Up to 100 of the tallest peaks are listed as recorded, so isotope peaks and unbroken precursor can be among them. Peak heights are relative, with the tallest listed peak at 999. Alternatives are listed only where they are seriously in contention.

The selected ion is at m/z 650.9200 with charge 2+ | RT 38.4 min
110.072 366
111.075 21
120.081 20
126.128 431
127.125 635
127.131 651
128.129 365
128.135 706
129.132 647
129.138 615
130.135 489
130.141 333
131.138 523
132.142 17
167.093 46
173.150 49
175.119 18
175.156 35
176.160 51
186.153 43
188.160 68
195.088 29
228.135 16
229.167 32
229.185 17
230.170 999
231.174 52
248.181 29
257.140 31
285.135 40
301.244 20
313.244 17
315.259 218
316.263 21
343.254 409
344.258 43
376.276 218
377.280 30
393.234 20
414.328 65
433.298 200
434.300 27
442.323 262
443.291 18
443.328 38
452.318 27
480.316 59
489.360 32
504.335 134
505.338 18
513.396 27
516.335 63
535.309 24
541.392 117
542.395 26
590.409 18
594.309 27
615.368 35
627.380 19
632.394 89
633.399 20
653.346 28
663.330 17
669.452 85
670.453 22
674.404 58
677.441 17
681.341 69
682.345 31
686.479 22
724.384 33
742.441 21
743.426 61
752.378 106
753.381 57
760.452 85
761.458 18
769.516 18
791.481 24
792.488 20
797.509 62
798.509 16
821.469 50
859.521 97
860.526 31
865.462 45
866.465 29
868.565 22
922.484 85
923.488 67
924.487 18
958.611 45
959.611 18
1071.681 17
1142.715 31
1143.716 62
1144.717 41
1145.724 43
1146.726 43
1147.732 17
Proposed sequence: [TMT6plex]-LVVQQAGK[TMT6plex]
Confidence: very likely, 90%
Modifications: a TMT 6/10/11-plex tag on the N-terminus and a TMT 6/10/11-plex tag on K8
Formula: C53[13C]8H107N13[15N]2O15
Theoretical neutral mass: 1299.8280 Da
Precursor mass error: -2.0 ppm
Protein: Obscurin (Obscn, A2AAJ9)
Taxon: Mus musculus
Peak annotations: 126.128: reporter ion, 127.125: reporter ion, 127.131: reporter ion, 128.129: reporter ion, 128.135: reporter ion, 129.132: reporter ion, 129.138: reporter ion, 130.135: reporter ion, 130.141: reporter ion, 131.138: reporter ion, 132.142: reporter ion 13C, 230.170: intact tag, 231.174: intact tag 13C, 315.259: a1+, 316.263: a1+ 13C, 343.254: b1+, 344.258: b1+ 13C, 376.276: y1+, 377.280: y1+ 13C, 414.328: a2+, 433.298: y2+, 434.300: y2+ 13C, 442.323: b2+, 443.328: b2+ 13C, 504.335: y3+, 505.338: y3+ 13C, 513.396: a3+, 541.392: b3+, 542.395: b3+ 13C, 615.368: y4-NH3+, 632.394: y4+, 633.399: y4+ 13C, 669.452: b4+, 670.453: b4+ 13C, 743.426: y5-NH3+, 760.452: y5+, 761.458: y5+ 13C, 769.516: a5+, 797.509: b5+, 798.509: b5+ 13C, 859.521: y6+, 860.526: y6+ 13C
Probably co-isolated: [TMT6plex]-YSNSALGHVNSTIK[TMT6plex], charge 3, m/z 650.37; its peaks: 489.360: y2+, 590.409: y3+, 594.309: b3+, 677.441: y4+, 681.341: b4+, 752.378: b5+, 791.481: y5+, 865.462: b6+, 922.484: b7+

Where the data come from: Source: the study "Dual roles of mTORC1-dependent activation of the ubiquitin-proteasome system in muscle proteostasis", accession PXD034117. The specimen is from Mus musculus. Recorded for this sample: material: skeletal muscle. Protease: trypsin. Data were collected on Q Exactive HF.